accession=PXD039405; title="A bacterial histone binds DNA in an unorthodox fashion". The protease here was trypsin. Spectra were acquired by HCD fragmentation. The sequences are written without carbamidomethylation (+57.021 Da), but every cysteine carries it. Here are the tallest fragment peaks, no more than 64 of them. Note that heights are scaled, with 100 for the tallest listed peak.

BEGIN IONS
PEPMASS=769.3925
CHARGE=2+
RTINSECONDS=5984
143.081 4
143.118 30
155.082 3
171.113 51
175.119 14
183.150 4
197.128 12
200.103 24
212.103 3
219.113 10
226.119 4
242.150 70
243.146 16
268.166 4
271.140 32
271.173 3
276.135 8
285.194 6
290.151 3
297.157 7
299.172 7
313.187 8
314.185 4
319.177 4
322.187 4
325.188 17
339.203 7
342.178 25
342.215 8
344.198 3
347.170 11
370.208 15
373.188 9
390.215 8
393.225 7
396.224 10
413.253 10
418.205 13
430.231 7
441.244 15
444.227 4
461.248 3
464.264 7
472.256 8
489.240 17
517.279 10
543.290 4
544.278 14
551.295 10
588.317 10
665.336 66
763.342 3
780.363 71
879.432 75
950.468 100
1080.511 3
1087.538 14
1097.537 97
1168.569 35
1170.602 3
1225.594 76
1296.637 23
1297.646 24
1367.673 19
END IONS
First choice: AVAAGAFAVDNSAAFR
Reliability: 99%
Molecular formula: C68H104N20O21 | Mass error: +1.3 ppm | Backbone bonds with an ion: 14 of 15 | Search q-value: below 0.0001 | From protein: Aspartate-semialdehyde dehydrogenase (asd, Q6MQI2) | Order not shown by the fragments: A1-V2
Ions assigned: {"143.081": "AA internal", "143.118": "a2+", "171.113": "b2+", "175.119": "y1+", "200.103": "AAG internal", "219.113": "AF internal", "242.150": "b3+", "271.140": "AAGA internal", "276.135": "GAF internal", "285.194": "a4+", "290.151": "AFA internal", "299.172": "VAAG internal", "313.187": "b4+", "322.187": "y2+", "342.215": "a5+", "347.170": "AGAF internal", "370.208": "b5+", "393.225": "y3+", "413.253": "a6+", "441.244": "b6+", "464.264": "y4+", "551.295": "y5+", "588.317": "b7+", "665.336": "y6+", "763.342": "y7-NH3+", "780.363": "y7+", "879.432": "y8+", "950.468": "y9+", "1080.511": "y10-NH3+", "1097.537": "y10+", "1168.569": "y11+", "1225.594": "y12+", "1296.637": "y13+", "1297.646": "y13+ isotope", "1367.673": "y14+"}